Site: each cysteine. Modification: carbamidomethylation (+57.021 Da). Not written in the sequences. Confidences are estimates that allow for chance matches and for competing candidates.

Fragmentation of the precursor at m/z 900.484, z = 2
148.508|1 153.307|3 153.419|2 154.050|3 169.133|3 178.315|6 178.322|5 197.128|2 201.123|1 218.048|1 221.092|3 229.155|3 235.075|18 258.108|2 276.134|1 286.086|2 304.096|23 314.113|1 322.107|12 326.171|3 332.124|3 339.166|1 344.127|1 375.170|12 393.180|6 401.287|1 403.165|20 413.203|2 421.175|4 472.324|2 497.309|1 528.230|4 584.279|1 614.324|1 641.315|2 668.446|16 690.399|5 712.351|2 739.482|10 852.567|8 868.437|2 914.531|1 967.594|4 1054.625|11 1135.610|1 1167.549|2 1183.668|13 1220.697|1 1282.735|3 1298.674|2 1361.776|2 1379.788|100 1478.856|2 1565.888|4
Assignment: SM(ox)SVPVESDIAPVARLL - firm, 99%
Elemental formula: C78H134N20O26S
Calculated monoisotopic mass: 1798.9499 Da
Bond coverage: 12 of 16
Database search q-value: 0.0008
Protein: Alpha-2-macroglobulin (A2M, Q7SIH1)
Precursor neutral mass: 1798.953 Da
Peak assignments: 169.133 is int. VP-CO | 197.128 is int. VP | 235.075 is b2 | 258.108 is b3-CH4SO | 304.096 is b3-H2O | 322.107 is b3 | 326.171 is int. PVE | 393.180 is a4 | 401.287 is y3 | 403.165 is b4-H2O | 413.203 is int. PVES | 421.175 is b4 | 472.324 is y4 | 528.230 is int. PVESD | 641.315 is int. PVESDI | 668.446 is y6 | 690.399 is y13++ | 739.482 is y7 | 852.567 is y8 | 967.594 is y9 | 1054.625 is y10 | 1183.668 is y11 | 1282.735 is y12 | 1361.776 is y13-H2O | 1379.788 is y13 | 1478.856 is y14 | 1565.888 is y15

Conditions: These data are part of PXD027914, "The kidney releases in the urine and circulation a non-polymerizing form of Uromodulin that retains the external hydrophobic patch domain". The origin of the sample is Homo sapiens. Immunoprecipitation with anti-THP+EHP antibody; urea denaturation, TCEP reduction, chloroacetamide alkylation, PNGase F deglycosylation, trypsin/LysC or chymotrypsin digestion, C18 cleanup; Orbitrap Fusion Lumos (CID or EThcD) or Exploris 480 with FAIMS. Recorded for this sample: method: Orbitrap Fusion Lumos, chymotrypsin digest, EThcD. The sample was digested using chymotrypsin. Ions fragmented via HCD.